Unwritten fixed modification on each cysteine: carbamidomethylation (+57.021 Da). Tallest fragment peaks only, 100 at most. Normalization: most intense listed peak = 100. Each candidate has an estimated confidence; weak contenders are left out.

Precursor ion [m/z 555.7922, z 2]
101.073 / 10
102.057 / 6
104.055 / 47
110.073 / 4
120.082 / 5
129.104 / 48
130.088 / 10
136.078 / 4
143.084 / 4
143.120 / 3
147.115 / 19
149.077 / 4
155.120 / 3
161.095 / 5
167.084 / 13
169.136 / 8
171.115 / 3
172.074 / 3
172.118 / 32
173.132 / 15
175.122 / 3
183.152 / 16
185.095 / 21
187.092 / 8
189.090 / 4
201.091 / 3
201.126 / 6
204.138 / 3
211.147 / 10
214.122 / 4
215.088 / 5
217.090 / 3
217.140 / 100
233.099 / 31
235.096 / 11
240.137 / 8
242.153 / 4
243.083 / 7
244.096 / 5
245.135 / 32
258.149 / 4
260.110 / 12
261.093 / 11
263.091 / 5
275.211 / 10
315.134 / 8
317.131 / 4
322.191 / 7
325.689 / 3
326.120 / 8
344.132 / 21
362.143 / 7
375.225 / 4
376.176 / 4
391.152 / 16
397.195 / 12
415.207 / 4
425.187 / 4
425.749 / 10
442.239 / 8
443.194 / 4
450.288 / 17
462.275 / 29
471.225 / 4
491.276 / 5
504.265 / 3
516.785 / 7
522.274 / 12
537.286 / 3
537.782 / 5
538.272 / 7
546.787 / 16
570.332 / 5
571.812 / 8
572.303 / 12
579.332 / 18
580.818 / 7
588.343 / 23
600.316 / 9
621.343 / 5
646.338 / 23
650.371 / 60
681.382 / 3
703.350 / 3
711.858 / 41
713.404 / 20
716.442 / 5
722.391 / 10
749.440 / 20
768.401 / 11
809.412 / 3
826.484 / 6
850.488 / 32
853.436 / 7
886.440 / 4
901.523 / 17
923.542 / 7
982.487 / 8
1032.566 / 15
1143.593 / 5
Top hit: EMTVAEFRK (0.99)
Mods: none; Formula: C48H79N13O15S; Calculated monoisotopic mass: 1109.5539 Da; Mass error: +14.3 ppm; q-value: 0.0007; Protein match: Isoleucine--tRNA ligase (ileS, A0AAW8R899); Location: 114-122; Protein's organism: Carnobacterium divergens; Order not shown by the fragments: E1-M2, F7-R8
Fragment annotation: a1 at 102.06 | imm(M) at 104.06 | imm(F) at 120.08 | y1-H2O at 129.10 | y1-NH3 at 130.09 | y1 at 147.12 | a2 at 233.10 | b2-H2O at 243.08 | b2 at 261.09 | y5++ at 325.69 | b3-H2O at 344.13 | b3 at 362.14 | y6++ at 375.23 | y7++ at 425.75 | y3 at 450.29 | internal AEFR at 504.27 | p-H2O++ at 546.79 | y4 at 579.33 | y5 at 650.37 | y6 at 749.44 | y7 at 850.49
Looks chimeric with: MLMMQMGQKPSEKK (3+), giving b2 at 245.14 | y2 at 275.21 | b3 at 376.18 | y5 at 588.34 | y6 at 716.44 | y8 at 901.52 | y9 at 1032.57

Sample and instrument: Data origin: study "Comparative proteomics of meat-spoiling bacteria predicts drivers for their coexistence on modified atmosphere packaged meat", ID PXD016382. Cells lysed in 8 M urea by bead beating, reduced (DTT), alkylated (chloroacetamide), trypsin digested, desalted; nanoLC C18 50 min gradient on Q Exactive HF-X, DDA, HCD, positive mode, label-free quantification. Sample conditions: material: bacterial cells; medium: meat simulation medium; time: exponential growth phase. Digest: trypsin. Instrument = Q Exactive HF-X; fragmentation = HCD.